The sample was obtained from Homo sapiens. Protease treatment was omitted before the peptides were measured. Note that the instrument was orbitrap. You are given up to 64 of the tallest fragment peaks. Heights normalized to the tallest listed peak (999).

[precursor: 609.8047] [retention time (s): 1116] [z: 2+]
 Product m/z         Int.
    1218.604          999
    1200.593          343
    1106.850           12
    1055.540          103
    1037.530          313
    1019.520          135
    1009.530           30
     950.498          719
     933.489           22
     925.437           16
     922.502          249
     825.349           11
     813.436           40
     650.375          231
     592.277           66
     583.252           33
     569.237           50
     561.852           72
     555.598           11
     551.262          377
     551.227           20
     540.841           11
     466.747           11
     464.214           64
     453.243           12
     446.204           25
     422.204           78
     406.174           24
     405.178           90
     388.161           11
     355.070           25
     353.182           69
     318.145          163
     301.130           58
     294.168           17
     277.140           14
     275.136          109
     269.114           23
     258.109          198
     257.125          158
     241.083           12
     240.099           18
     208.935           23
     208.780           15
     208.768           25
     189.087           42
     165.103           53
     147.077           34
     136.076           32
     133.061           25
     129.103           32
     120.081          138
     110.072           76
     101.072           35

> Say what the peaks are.
mz,ion
269.114,y2
406.174,y3
569.237,y4
925.437,y7
294.168,b2
650.375,b5
813.436,b6
950.498,b7
1037.530,b8
388.161,y3-H2O
551.227,y4-H2O
277.140,b2-NH3
466.747,b7-H2O²⁺
1019.520,b8-H2O
922.502,a7
1009.530,a8
1218.604,parent
110.072,H immonium
136.076,Y immonium

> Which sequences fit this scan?
HRIKDYHSY
Assignment confidence: 0.99

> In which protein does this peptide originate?
STAGA complex 65 subunit gamma (SUPT7L, O94864), residues 237 to 245.

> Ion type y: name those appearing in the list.
y2, y3, y4 and y7.

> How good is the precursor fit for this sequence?
m/z calculated: 609.8044. Resulting error: +0.6 ppm.